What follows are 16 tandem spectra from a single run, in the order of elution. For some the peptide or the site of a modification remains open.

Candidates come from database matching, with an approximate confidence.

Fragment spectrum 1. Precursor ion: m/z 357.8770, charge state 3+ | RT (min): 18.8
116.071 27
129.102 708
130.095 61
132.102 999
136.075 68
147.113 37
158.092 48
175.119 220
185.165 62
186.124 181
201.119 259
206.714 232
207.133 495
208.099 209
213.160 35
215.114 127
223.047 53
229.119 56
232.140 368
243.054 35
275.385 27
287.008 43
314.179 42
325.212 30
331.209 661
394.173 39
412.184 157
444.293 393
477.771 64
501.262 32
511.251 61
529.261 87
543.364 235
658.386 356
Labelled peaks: {"175.119": "y1 +R", "232.140": "y2 +G", "331.209": "y3 +V", "444.293": "y4 +L", "543.364": "y5 +V", "658.386": "y6 +D", "229.119": "b2 +VE", "529.261": "b5 +GKD", "158.092": "y1-NH3", "215.114": "y2-NH3", "314.179": "y3-NH3", "477.771": "y9-H2O^2+", "511.251": "b5-H2O", "185.165": "int VL-CO", "186.124": "int GK", "213.160": "int VL"}
Sequence: VEGKDVLVGR
Match confidence: secure, 99%
Not ruled out: none in contention
Formula: C46H82N14O15
Explained intensity: 46%
Precursor neutral mass: 1070.609 Da

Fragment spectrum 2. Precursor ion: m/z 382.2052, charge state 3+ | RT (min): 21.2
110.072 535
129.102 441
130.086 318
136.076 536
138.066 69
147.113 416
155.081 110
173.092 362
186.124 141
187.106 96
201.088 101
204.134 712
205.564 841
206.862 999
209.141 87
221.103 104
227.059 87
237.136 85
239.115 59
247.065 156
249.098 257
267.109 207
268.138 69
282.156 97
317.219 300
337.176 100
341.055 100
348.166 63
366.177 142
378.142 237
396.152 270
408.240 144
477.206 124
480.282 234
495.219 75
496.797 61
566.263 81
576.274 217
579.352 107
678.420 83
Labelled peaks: {"147.113": "y1 +K", "204.134": "y2 +G", "317.219": "y3 +I", "480.282": "y4 +Y", "579.352": "y5 +V", "678.420": "y6 +V", "408.240": "y7^2+ +H", "201.088": "b2 +AE", "566.263": "b5 +EHV", "129.102": "y1-H2O", "130.086": "y1-NH3", "186.124": "y2-H2O", "187.106": "y2-NH3", "173.092": "a2", "209.141": "int HV-CO", "237.136": "int HV", "239.115": "int EH-CO", "249.098": "int EH-H2O", "267.109": "int EH", "348.166": "int EHV-H2O", "366.177": "int EHV", "378.142": "int EEH-H2O", "396.152": "int EEH", "495.219": "int EEHV", "110.072": "imm H", "136.076": "imm Y"}
Sequence: AEEHVVYIGK
Match confidence: secure, 99%
Not ruled out: none in contention
Formula: C52H81N13O16
Explained intensity: 66%
Precursor neutral mass: 1143.594 Da

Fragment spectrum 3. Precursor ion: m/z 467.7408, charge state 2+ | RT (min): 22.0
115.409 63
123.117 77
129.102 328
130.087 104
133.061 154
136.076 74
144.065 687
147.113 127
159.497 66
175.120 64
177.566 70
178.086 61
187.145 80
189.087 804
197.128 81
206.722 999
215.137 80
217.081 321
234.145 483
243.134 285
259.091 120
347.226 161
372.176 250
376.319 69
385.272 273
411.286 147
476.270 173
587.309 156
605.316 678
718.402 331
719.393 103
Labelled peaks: {"147.113": "y1 +K", "234.145": "y2 +S", "347.226": "y3 +L", "476.270": "y4 +E", "605.316": "y5 +E", "718.402": "y6 +I", "217.081": "b2 +DT", "129.102": "y1-H2O", "130.087": "y1-NH3", "587.309": "y5-H2O", "189.087": "a2", "187.145": "int TI-CO", "197.128": "int TI-H2O", "215.137": "int TI", "243.134": "int IE", "259.091": "int EE", "372.176": "int IEE"}
Sequence: DTIEELSK
Match confidence: secure, 99%
Not ruled out: none in contention
Formula: C39H67N9O17
Explained intensity: 61%
Precursor neutral mass: 933.467 Da

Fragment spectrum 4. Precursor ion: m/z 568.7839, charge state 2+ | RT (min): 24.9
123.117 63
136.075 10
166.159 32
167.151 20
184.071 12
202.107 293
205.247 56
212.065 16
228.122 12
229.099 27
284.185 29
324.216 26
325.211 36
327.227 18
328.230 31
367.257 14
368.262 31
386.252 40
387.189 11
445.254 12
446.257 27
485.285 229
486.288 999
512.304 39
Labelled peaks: {"387.189": "y3-NH3", "212.065": "b2-NH3", "136.075": "imm Y"}
Sequence: NNLDYLQEK
Match confidence: uncertain, 60%
Not ruled out: none in contention
Precursor neutral mass: 1135.553 Da

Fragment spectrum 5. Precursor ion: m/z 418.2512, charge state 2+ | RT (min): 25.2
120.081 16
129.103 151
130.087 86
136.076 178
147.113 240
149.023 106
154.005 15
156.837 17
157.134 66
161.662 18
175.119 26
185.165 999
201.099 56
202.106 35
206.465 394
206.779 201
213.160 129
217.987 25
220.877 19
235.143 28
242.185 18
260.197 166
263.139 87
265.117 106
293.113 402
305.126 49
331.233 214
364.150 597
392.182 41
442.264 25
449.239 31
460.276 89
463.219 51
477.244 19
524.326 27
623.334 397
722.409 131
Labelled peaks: {"147.113": "y1 +K", "260.197": "y2 +I", "331.233": "y3 +A", "460.276": "y4 +E", "623.334": "y5 +Y", "722.409": "y6 +V", "213.160": "b2 +LV", "129.103": "y1-H2O", "130.087": "y1-NH3", "242.185": "y2-H2O", "442.264": "y4-H2O", "185.165": "a2", "235.143": "int VY-CO", "263.139": "int VY", "265.117": "int YE-CO", "293.113": "int YE", "364.150": "int YEA", "392.182": "int VYE", "463.219": "int VYEA", "136.076": "imm Y"}
Sequence: LVYEAIK
Match confidence: secure, 99%
Not ruled out: none in contention
Formula: C40H66N8O11
Explained intensity: 79%
Precursor neutral mass: 834.488 Da

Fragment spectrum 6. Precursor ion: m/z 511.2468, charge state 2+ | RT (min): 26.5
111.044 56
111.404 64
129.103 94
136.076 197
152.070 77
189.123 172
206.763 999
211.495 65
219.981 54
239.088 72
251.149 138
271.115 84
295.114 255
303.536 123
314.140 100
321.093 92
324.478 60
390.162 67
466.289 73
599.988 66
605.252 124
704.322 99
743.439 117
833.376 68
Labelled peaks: {"189.123": "y2 +VA", "605.252": "b5", "704.322": "b6 +V", "833.376": "b7 +E", "136.076": "imm Y"}
Sequence: SPYEQVEVA
Match confidence: probable, 90%
Not ruled out: none in contention
Formula: C45H68N10O17
Explained intensity: 20%
Precursor neutral mass: 1020.479 Da

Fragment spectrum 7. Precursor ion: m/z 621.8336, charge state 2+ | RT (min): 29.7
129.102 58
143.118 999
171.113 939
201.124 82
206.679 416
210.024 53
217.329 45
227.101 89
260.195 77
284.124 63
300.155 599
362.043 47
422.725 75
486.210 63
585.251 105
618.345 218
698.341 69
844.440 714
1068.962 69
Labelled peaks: {"260.195": "y2 +LK", "618.345": "y6", "844.440": "y8 +PE", "422.725": "y8^2+", "171.113": "b2 +GI", "300.155": "b3 +E", "129.102": "y1-H2O", "143.118": "a2", "227.101": "int PE", "284.124": "int PEG", "585.251": "int PEGTAE"}
Sequence: GIEVPEGTAELK
Match confidence: probable, 90%
Not ruled out: none in contention
Formula: C54H91N13O20
Explained intensity: 82%
Precursor neutral mass: 1241.653 Da

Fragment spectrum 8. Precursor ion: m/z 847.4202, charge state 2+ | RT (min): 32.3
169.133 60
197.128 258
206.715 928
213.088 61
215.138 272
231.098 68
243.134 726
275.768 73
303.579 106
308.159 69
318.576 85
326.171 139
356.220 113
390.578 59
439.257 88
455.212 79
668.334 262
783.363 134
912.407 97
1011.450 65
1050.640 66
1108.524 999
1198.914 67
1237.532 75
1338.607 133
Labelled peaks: {"668.334": "y6", "783.363": "y7 +D", "912.407": "y8 +E", "1108.524": "y10 +PV", "1338.607": "y12 +TE", "243.134": "b2 +IE", "356.220": "b3 +L", "439.257": "b4-H2O", "215.138": "a2", "169.133": "int PV-CO", "197.128": "int PV", "213.088": "int TE-H2O", "231.098": "int TE", "308.159": "int EPV-H2O", "326.171": "int EPV", "455.212": "int EPVE"}
Sequence: IELTEPVEDTTAYGR
Match confidence: probable, 90%
Not ruled out: none in contention
Formula: C73H116N18O28
Explained intensity: 70%
Precursor neutral mass: 1692.826 Da

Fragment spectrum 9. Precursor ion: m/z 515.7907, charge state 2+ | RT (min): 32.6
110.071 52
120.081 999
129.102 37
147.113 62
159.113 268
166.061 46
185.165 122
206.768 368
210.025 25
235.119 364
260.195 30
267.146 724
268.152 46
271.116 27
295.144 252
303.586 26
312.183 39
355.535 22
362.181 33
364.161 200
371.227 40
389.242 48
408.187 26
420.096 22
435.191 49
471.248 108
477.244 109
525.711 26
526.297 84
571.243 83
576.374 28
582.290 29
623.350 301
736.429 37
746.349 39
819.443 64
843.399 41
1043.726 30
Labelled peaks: {"147.113": "y1 +K", "260.195": "y2 +I", "389.242": "y3 +E", "526.297": "y4 +H", "623.350": "y5 +P", "312.183": "y5^2+", "736.429": "y6 +I", "295.144": "b2 +FF", "129.102": "y1-H2O", "371.227": "y3-H2O", "267.146": "a2", "235.119": "int PH", "364.161": "int PHE", "477.244": "int IPHE", "110.071": "imm H", "120.081": "imm F"}
Sequence: FFIPHEIK
Match confidence: secure, 99%
Not ruled out: none in contention
Formula: C52H75N11O11
Explained intensity: 69%
Precursor neutral mass: 1029.567 Da

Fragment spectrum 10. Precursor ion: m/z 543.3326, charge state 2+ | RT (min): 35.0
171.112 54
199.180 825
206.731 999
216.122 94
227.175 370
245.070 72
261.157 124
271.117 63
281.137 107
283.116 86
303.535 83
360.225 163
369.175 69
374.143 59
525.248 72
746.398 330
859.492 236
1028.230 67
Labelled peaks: {"261.157": "y3 +GGK", "360.225": "y4 +V", "746.398": "y8", "859.492": "y9 +I", "227.175": "b2 +IL", "199.180": "a2", "171.112": "int IG"}
Sequence: ILIGESIVGGK
Match confidence: probable, 90%
Not ruled out: none in contention
Formula: C49H88N12O15
Explained intensity: 54%
Precursor neutral mass: 1084.651 Da

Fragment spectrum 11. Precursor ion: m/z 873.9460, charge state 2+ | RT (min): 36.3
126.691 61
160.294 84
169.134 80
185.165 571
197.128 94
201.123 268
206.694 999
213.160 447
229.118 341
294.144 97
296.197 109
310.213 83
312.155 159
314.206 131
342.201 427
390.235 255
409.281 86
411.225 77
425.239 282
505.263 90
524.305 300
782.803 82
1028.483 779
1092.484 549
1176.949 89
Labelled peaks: {"390.235": "y4", "505.263": "y5 +D", "1092.484": "y10", "213.160": "b2 +IV", "342.201": "b3 +E", "1028.483": "y10-CH4SO", "524.305": "b5-H2O", "185.165": "a2", "314.206": "a3", "169.134": "int PV-CO", "197.128": "int PV", "201.123": "int VT", "229.118": "int VE", "310.213": "int IPV"}
Sequence: IVEVTIPVEM[+15.9949]DDGSVK
Match confidence: probable, 90%
Not ruled out: none in contention
Formula: C75H127N17O28S
Explained intensity: 68%
Precursor neutral mass: 1745.877 Da

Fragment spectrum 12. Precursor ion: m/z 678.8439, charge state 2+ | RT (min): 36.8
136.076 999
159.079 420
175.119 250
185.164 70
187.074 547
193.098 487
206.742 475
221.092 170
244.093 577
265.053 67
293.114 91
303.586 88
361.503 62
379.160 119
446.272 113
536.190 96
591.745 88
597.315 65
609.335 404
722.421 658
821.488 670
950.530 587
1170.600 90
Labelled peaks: {"175.119": "y1 +R", "446.272": "y4 +TGI", "609.335": "y5 +Y", "722.421": "y6 +I", "821.488": "y7 +V", "950.530": "y8 +E", "187.074": "b2 +DA", "244.093": "b3 +G", "193.098": "int GY-CO", "221.092": "int GY", "293.114": "int YE", "136.076": "imm Y"}
Sequence: DAGYEVIYTGIR
Match confidence: secure, 99%
Not ruled out: none in contention
Formula: C61H93N15O20
Explained intensity: 77%
Precursor neutral mass: 1355.673 Da

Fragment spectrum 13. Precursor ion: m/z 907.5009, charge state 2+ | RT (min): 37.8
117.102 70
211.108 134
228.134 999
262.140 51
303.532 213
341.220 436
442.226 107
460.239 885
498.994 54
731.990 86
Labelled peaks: {"262.140": "y2 +DK", "460.239": "y4 +PT", "228.134": "b2 +VQ", "341.220": "b3 +L", "442.226": "y4-H2O", "211.108": "b2-NH3"}
Sequence: VQLLTTGTADVAAIPTDK
Match confidence: uncertain, 60%
Not ruled out: none in contention
Precursor neutral mass: 1812.987 Da

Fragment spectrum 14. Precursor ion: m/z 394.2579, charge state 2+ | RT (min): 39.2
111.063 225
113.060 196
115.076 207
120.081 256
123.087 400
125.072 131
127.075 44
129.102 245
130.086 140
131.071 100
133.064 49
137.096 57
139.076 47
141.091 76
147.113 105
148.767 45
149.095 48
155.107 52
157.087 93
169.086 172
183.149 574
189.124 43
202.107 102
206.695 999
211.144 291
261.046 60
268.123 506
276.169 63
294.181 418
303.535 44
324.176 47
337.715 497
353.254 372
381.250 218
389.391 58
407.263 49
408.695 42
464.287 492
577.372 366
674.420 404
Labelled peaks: {"147.113": "y1 +K", "294.181": "y2 +F", "407.263": "y3 +I", "464.287": "y4 +G", "577.372": "y5 +L", "674.420": "y6 +P", "337.715": "y6^2+", "211.144": "b2 +IP", "381.250": "b4 +LG", "129.102": "y1-H2O", "130.086": "y1-NH3", "276.169": "y2-H2O", "183.149": "a2", "353.254": "a4", "120.081": "imm F"}
Sequence: IPLGIFK
Match confidence: secure, 99%
Not ruled out: none in contention
Formula: C40H66N8O8
Explained intensity: 54%
Precursor neutral mass: 786.501 Da

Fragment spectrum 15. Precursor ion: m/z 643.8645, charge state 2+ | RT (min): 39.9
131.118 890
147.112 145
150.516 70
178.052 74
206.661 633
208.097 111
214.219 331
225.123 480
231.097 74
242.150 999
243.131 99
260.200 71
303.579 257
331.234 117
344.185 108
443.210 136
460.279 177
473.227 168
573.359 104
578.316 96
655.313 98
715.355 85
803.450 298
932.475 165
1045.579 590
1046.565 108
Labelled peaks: {"147.112": "y1 +K", "260.200": "y2 +L", "331.234": "y3 +A", "460.279": "y4 +E", "573.359": "y5 +I", "803.450": "y7 +TE", "1045.579": "y9 +LE", "242.150": "b2 +LQ", "578.316": "y10-H2O^2+", "225.123": "b2-NH3", "231.097": "int ET", "443.210": "int EIEA", "473.227": "int LETE"}
Sequence: LQLETEIEALK
Match confidence: secure, 99%
Not ruled out: none in contention
Formula: C57H99N13O20
Explained intensity: 53%
Precursor neutral mass: 1285.714 Da

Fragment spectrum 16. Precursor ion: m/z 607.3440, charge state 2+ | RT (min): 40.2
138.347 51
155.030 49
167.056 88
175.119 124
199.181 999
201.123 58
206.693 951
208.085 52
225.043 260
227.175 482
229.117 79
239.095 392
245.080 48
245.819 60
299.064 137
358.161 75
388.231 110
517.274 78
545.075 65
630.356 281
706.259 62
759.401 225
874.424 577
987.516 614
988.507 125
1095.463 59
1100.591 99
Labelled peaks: {"175.119": "y1 +R", "388.231": "y3 +NV", "517.274": "y4 +E", "630.356": "y5 +L", "759.401": "y6 +E", "874.424": "y7 +D", "987.516": "y8 +L", "1100.591": "y9 +L", "227.175": "b2 +IL", "199.181": "a2", "201.123": "int LD-CO", "229.117": "int LD", "358.161": "int LDE"}
Sequence: ILLDELENVR
Match confidence: secure, 99%
Not ruled out: none in contention
Formula: C53H92N14O18
Explained intensity: 61%
Precursor neutral mass: 1212.673 Da

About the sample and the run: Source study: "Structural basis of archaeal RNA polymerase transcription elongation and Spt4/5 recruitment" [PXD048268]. The sample analysed here came from Pyrococcus furiosus. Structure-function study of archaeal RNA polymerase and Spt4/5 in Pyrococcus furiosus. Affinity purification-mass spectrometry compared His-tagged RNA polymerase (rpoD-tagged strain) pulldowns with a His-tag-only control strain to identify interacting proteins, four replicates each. Sample conditions: strain: HisOnly; material: His-tag affinity eluate from cell lysate; genotype: plasmid expressing 6xHis-tag only; treatment: pulldown bait: His-tag only (control); time: 12 hours growth; medium: half-strength SME with yeast extract, peptone, pyruvate; setting: 95 °C, anaerobic. Cleavage enzyme: trypsin. The mass spectrometer was Q Exactive HF.